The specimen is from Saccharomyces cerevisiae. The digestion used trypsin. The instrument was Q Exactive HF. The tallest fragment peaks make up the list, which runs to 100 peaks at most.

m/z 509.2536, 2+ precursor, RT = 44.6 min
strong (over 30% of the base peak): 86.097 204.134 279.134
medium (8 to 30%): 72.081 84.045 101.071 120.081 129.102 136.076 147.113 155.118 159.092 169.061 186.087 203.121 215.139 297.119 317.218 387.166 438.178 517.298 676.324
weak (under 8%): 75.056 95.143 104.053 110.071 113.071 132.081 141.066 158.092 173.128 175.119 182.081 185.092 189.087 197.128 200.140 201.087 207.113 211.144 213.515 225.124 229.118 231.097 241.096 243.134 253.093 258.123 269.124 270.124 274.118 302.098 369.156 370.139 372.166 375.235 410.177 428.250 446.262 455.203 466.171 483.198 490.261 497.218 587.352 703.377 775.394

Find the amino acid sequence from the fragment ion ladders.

Neutral mass 1016.493 Da (precursor m/z 509.2536, 2+).

For the y series, read from the C-terminus and start from water plus a proton (19.018):
y1 147.113: +128.095 = K
y2 204.134: +57.021 = G
y3 317.218: +113.084 = L/I
y4 446.262: +129.044 = E
y5 517.298: +71.036 = A
y6 703.377: +186.079 = W
Going from the last y ion to the whole peptide (MH+): 314.12 = a gap consistent with Q + W

The steps fix [314.12 Da]WAELGK, where a mass stands for residues that they leave open. Each L may be isoleucine.

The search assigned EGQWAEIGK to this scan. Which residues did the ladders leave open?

314.12 = EGQ (calculated 314.123)
The whole peptide comes to 1016.493 Da, against 1016.493 measured.

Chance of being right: 0.99
Explained peaks: 147.113 = y1 +K, 204.134 = y2 +G, 317.218 = y3 +I, 446.262 = y4 +E, 517.298 = y5 +A, 703.377 = y6 +W, 129.102 = y1-H2O, 428.250 = y4-H2O, 169.061 = b2-H2O, 297.119 = b3-H2O, 483.198 = b4-H2O, 369.156 = int(WAE-H2O), 372.166 = int(GQW), 387.166 = int(WAE), 84.045 = immonium E-H2O, 86.097 = immonium L/I, 101.071 = immonium Q, 159.092 = immonium W